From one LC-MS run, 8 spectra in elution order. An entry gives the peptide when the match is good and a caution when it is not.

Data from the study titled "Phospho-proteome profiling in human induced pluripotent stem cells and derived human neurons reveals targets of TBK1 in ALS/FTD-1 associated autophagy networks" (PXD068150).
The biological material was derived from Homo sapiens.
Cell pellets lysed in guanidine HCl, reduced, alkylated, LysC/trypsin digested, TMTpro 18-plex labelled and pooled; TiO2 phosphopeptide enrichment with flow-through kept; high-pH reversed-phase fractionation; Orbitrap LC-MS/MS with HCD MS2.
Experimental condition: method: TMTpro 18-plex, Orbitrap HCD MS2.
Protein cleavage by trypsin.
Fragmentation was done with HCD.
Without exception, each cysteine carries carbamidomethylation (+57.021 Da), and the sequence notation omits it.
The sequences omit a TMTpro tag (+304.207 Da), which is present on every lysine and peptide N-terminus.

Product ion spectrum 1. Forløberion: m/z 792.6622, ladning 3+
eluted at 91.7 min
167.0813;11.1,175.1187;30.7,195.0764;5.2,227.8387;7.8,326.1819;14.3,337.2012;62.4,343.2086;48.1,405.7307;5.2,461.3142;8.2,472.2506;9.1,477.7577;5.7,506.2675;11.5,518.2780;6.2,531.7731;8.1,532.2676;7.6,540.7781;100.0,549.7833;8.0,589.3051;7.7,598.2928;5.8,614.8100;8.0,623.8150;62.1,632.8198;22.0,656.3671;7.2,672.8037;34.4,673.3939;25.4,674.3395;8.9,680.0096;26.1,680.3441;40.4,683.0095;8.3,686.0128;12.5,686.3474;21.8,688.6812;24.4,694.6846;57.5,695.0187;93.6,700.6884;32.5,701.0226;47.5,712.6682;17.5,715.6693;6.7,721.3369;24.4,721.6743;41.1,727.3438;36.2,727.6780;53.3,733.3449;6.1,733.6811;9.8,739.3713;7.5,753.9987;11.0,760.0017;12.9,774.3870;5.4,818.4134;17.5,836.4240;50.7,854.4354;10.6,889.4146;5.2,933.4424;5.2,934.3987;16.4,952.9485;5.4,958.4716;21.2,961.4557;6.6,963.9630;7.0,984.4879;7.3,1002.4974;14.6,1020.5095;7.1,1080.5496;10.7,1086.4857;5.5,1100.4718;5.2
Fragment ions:
mz,ion
175.12,y1 +R
343.21,y3 +PA
472.25,y4 +E
934.40,y8
461.31,b1 +R
673.39,b3 +PD
337.20,b3++
405.73,b4++ +H
477.76,b6++ +SG
506.27,b7++ +G
326.18,y3-NH3
739.37,y7-H3PO4
836.42,y8-H3PO4
1100.47,y10-H3PO4
656.37,b3-NH3
1080.55,b8-H3PO4
540.78,b8-H3PO4++
589.31,b9-H3PO4++
672.80,b10-H3PO4++
721.34,b11-H3PO4++
760.00,precursor-H3PO4+++
What it could be:
#1 RPDHSGGS(ph)PS(ph)PPTS(ph)EPAR 70%
#2 RPDHSGGS(ph)PS(ph)PPT(ph)SEPAR 25%
The fragments leave the site open.
Neutral mass: 2374.965 Da

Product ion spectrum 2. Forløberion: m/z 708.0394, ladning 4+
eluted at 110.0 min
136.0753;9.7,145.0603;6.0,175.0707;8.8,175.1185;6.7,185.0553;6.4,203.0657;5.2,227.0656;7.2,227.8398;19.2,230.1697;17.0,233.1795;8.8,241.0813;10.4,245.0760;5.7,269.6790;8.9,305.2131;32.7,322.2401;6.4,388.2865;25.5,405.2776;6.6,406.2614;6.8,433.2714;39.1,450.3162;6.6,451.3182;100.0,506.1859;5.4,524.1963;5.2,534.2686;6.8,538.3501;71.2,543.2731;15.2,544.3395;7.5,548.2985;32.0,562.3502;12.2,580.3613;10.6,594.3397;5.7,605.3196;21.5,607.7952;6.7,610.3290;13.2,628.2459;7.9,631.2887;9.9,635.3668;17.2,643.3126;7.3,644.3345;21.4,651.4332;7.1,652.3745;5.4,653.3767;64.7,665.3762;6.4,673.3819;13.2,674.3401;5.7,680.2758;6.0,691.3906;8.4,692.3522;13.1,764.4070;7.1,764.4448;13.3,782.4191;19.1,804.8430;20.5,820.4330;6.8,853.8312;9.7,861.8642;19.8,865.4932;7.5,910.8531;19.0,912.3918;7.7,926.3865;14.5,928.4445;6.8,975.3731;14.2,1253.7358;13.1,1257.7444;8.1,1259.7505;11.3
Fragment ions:
mz,ion
451.32,y1 +K
538.35,y2 +S
269.68,y2++
653.38,y3 +D
782.42,y4 +E
853.83,y10++
433.27,b1 +Q
548.30,b2 +N(deam)
605.32,b3 +G
692.35,b4 +S
635.37,y3-H2O
764.41,y4-H2O
804.84,y10-H3PO4++
674.34,b4-H2O
631.29,b9-H2O++
910.85,b13-H3PO4++
975.37,b14-H3PO4++
405.28,a1
145.06,int GS
175.07,int DS-CO
185.06,int DS-H2O
203.07,int DS
227.07,int ED-H2O
245.08,int ED
136.08,immonium Y
305.21,cleaved tag
What it could be:
#1 QN(deam)GSNDSDRY(ph)S(ph)DNEEDSK 65%
Neutral mass: 2828.128 Da

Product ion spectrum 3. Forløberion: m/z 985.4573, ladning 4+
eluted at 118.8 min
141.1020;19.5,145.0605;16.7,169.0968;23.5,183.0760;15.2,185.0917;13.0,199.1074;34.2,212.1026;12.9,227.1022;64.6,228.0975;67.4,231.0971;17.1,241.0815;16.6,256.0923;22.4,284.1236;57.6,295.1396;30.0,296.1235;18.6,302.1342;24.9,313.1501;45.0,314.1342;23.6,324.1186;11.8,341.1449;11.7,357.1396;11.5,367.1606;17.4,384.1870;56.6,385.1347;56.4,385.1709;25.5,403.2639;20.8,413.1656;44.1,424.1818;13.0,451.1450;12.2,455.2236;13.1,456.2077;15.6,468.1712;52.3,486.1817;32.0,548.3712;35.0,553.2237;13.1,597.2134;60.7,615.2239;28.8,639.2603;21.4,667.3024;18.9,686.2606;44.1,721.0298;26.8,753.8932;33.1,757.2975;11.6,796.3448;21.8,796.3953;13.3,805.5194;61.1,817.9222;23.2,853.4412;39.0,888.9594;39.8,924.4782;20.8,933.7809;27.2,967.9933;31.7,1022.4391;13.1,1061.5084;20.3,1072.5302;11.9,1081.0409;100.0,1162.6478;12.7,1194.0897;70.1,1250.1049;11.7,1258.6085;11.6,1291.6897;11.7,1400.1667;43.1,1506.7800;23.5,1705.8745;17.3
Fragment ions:
mz,ion
548.37,y2 +PK
805.52,y4 +TR
403.26,y4++
1162.65,y7 +NQD
1291.69,y8 +E
1506.78,y10 +SQ
753.89,y10++
817.92,y11++ +Q
1705.87,y12 +A
853.44,y12++
888.96,y13++ +A
924.48,y14++ +A
967.99,y15++ +S
1081.04,y17++ +PE
721.03,y17+++
1194.09,y19++ +PE
796.40,y19+++
1258.61,y20++ +E
1400.17,y23++ +PAD
933.78,y23+++
1061.51,y27+++
1072.53,y17-NH3++
1250.10,y20-NH3++
284.12,int PAD
295.14,int PSQ-H2O
296.12,int PES-H2O
313.15,int PSQ
314.13,int PES
384.19,int APSQ
385.17,int PESA
413.17,int PADE
456.21,int PESAA
639.26,int PADEPE
What it could be:
#1 T(ph)EAAPSQAPADEPEPESAAAQSQENQDTRPK 55%
#2 TEAAPS(ph)QAPADEPEPESAAAQSQENQDTRPK 35%
The fragments leave the site open.
Neutral mass: 3937.800 Da

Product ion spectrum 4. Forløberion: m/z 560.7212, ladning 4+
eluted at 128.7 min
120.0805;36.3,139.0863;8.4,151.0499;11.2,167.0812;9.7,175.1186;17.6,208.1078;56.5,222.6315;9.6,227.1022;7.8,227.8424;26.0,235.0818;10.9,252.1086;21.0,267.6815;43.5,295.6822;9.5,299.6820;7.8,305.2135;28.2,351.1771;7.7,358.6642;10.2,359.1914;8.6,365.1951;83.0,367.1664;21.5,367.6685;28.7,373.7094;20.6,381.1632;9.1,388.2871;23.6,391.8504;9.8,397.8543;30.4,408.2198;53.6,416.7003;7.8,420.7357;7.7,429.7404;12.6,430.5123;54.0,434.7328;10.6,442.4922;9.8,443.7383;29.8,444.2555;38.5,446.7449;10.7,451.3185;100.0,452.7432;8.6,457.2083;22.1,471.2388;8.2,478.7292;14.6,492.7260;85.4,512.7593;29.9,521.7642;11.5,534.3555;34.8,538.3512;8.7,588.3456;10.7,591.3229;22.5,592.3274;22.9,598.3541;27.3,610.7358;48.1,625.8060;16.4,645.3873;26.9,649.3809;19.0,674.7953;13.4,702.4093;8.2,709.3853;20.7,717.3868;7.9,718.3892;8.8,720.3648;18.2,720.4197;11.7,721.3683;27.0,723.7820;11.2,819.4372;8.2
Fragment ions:
mz,ion
451.32,y1 +K
598.35,y2 +M(ox)
299.68,y2++
295.68,b2++ +ER
534.36,y2-CH4SO
267.68,y2-CH4SO++
709.39,y3-H2O
373.71,b4-H3PO4++
457.21,b5-H3PO4++
492.73,b6-H3PO4++
305.21,cleaved tag
What it could be:
#1 ERSS(ph)S(ph)AS(ph)S(ph)PEM(ox)K 50%
#2 ERS(ph)SS(ph)AS(ph)S(ph)PEM(ox)K 45%
The fragments leave the site open.
Neutral mass: 2238.856 Da

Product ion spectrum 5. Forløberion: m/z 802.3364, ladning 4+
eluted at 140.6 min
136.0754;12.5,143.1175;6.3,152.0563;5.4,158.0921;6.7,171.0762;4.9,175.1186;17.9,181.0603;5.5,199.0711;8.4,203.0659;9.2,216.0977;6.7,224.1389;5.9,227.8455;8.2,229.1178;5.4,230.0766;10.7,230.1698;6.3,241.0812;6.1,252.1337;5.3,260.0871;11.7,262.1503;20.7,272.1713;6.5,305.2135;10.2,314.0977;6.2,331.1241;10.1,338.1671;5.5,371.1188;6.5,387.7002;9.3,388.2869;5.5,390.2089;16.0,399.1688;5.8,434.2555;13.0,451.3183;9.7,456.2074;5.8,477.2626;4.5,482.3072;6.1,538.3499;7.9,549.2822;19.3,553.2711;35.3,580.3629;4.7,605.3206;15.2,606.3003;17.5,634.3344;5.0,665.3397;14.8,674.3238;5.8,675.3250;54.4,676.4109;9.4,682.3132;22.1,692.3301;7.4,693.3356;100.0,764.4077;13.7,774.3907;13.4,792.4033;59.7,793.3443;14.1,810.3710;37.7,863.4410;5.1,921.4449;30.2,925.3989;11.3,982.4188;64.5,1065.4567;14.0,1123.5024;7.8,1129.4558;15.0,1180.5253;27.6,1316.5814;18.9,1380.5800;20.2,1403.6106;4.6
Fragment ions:
mz,ion
175.12,y1 +R
262.15,y2 +S
390.21,y3 +Q
553.27,y4 +Y
682.31,y5 +E
810.37,y6 +Q
925.40,y7 +D
982.42,y8 +G
1129.46,y9 +M(ox)
434.26,b1 +E
549.28,b2 +N(deam)
606.30,b3 +G
158.09,y1-NH3
793.34,y6-NH3
1065.46,y9-CH4SO
675.33,b4-H3PO4
774.39,b5-H3PO4
203.07,int SD
216.10,int TN
229.12,int VE
230.08,int ND
260.09,int SDG
331.12,int TND
136.08,immonium Y
305.21,cleaved tag
What it could be:
#1 EN(deam)GS(ph)VESDGLTNDSSSLM(ox)GDQEYQSR 90%
Precursor mass error: -1.2 ppm; Bonds covered: 12 of 25; Neutral mass: 3205.316 Da

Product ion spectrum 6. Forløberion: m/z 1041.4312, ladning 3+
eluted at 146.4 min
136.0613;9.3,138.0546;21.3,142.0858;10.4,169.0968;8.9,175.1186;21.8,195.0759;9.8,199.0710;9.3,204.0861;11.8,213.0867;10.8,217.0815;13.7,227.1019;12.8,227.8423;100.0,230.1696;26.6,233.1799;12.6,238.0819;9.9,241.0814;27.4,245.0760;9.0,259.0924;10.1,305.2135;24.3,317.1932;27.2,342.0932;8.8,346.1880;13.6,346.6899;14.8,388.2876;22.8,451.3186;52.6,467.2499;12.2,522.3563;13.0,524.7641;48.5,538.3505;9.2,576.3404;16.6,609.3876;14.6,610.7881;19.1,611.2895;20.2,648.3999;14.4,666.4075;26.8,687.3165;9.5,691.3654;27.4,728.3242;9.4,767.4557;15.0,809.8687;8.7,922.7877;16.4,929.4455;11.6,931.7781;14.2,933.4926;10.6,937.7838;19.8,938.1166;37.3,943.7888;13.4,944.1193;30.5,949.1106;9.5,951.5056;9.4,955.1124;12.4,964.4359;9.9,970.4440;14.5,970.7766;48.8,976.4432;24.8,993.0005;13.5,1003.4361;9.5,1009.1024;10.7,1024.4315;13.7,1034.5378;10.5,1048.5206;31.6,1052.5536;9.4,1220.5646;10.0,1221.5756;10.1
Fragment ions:
mz,ion
451.32,y1 +K
522.36,y2 +A
609.39,y3 +S
666.41,y4 +G
767.46,y5 +T
1221.58,y9
611.29,y9++
576.34,b2 +RD
691.37,b3 +D
346.19,b3++
933.49,b5 +IE
467.25,b5++
1048.52,b6 +D
524.76,b6++
1220.56,b8 +GD
610.79,b8++
648.40,y4-H2O
951.51,y7-H3PO4
1052.55,y8-H3PO4
305.21,cleaved tag
What it could be:
#1 RDDIEDGDSM(ox)IS(ph)S(ph)ATS(ph)DTGSAK 50%
#2 RDDIEDGDS(ph)M(ox)ISS(ph)ATS(ph)DTGSAK 15%
#3 RDDIEDGDS(ph)M(ox)IS(ph)SATS(ph)DTGSAK 15%
#4 RDDIEDGDSM(ox)IS(ph)S(ph)AT(ph)SDTGSAK 5%
The fragments leave the site open.
Neutral mass: 3121.272 Da

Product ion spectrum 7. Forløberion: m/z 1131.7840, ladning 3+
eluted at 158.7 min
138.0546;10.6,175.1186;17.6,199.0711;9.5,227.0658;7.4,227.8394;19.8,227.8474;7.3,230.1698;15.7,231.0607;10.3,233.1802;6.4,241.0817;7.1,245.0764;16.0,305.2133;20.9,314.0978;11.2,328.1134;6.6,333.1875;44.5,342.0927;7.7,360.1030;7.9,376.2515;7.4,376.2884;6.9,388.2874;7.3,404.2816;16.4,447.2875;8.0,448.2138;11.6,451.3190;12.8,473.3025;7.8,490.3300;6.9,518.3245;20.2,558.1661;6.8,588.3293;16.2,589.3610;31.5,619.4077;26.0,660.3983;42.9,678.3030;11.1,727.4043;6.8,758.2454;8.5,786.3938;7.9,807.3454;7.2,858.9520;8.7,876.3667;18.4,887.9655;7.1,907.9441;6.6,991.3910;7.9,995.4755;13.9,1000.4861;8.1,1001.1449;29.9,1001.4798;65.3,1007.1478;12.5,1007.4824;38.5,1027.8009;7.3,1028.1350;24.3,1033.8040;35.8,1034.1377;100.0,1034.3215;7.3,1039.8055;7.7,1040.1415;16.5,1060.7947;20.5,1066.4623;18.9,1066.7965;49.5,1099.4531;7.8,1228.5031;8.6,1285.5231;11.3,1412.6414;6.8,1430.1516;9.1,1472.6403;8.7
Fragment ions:
mz,ion
175.12,y1 +R
333.19,y3 +AS
448.21,y4 +D
678.30,y6 +TE
807.35,y7 +E
404.28,b1 +V
876.37,y8-H3PO4
991.39,y9-H3PO4
473.30,b2-H3PO4
588.33,b3-H3PO4
907.94,b11-H3PO4++
376.29,a1
305.21,cleaved tag
What it could be:
#1 VS(ph)DSES(ph)EGPQKGPAS(ph)DS(ph)ETEDASR 50%
#2 VS(ph)DS(ph)ESEGPQKGPAS(ph)DS(ph)ETEDASR 30%
The fragments leave the site open.
Neutral mass: 3392.330 Da

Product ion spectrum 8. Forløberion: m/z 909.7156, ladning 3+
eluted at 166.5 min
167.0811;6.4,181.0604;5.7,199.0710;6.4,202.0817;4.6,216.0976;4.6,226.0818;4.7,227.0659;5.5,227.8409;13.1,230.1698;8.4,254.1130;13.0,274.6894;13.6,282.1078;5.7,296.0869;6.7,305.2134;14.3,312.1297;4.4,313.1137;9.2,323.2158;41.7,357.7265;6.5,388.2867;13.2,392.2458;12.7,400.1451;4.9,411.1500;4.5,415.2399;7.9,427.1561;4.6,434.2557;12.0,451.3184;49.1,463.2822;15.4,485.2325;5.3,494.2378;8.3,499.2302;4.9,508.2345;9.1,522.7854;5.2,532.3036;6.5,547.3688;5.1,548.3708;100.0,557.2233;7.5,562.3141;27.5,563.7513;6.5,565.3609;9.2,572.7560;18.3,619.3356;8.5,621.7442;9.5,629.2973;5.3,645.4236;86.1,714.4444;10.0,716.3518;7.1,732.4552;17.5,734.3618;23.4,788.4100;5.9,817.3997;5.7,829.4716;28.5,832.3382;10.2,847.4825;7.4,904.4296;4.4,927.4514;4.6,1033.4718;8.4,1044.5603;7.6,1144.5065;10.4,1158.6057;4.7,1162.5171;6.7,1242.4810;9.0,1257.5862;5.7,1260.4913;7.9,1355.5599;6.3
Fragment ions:
mz,ion
451.32,y1 +K
548.37,y2 +P
274.69,y2++
645.42,y3 +P
323.22,y3++
927.45,y5 +DS(ph)
392.25,b1 +S
463.28,b2 +A
832.34,b5 +S(ph)SD
714.44,y4-H3PO4
357.73,y4-H3PO4++
829.47,y5-H3PO4
415.24,y5-H3PO4++
1044.56,y7-H3PO4
522.79,y7-H3PO4++
1158.61,y8-H3PO4
532.30,b3-H3PO4
619.34,b4-H3PO4
734.36,b5-H3PO4
1260.49,b9-H3PO4
202.08,int NS
216.10,int SQ
305.21,cleaved tag
What it could be:
#1 SAS(ph)SDTS(ph)EELNSQDS(ph)PPK 30%
#2 SAS(ph)SDT(ph)SEELNSQDS(ph)PPK 20%
#3 SASS(ph)DTS(ph)EELNSQDS(ph)PPK 15%
#4 SAS(ph)SDTS(ph)EELNS(ph)QDSPPK 10%
The fragments leave the site open.
Neutral mass: 2726.125 Da